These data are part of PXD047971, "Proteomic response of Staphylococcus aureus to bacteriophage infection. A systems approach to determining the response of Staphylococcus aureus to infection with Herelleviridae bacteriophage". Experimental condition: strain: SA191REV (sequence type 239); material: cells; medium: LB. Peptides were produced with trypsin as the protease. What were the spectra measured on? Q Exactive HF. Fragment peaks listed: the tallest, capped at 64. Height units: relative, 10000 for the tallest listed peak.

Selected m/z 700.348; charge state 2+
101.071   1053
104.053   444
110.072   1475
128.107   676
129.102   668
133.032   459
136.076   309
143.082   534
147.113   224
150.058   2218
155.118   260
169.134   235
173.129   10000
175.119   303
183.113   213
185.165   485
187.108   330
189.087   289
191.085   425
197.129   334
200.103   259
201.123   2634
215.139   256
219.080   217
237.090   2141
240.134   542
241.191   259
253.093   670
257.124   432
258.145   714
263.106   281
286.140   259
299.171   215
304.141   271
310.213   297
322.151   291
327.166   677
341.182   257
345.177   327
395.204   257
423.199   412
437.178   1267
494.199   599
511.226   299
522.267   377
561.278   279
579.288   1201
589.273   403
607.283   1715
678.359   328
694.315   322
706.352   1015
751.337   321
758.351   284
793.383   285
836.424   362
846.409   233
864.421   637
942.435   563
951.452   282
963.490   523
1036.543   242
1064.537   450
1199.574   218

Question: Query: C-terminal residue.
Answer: The residue is methionine (M).

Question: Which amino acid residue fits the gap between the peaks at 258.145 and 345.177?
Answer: It works out to 87.032, which fits serine (S) (residue mass 87.032).

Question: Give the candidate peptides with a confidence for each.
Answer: TVGSLPSHDGLVSM (prob. 0.99)

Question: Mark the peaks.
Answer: y1 = 150.06, y2 = 237.09, y7 = 758.35, y8^2+ = 423.20, y9 = 942.44, y12 = 1199.57, b2 = 201.12, b3 = 258.15, b4 = 345.18, b10 = 951.45, b11 = 1064.54, y2-18 = 219.08, b2-18 = 183.11, b3-18 = 240.13, b4-18 = 327.17, a2 = 173.13, a11 = 1036.54, int(VS) = 187.11, int(HD) = 253.09, int(DGL) = 286.14, int(PSH-18) = 304.14, int(PSH) = 322.15, int(PSHD) = 437.18, int(PSHDG) = 494.20, int(PSHDGL) = 607.28, M immonium = 104.05, H immonium = 110.07

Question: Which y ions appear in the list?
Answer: y1, y2, y7, y8, y9 and y12.

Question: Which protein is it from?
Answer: Large ribosomal subunit protein uL10 (rplJ, P66048), residues 125 to 138.

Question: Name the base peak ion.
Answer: The m/z 173.129 peak is a2, meaning the first 2 residues (TV), charge 1+, minus CO.

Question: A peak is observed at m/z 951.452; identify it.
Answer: That peak, m/z 951.452, is b10: the first 10 residues (TVGSLPSHDG), charge 1+.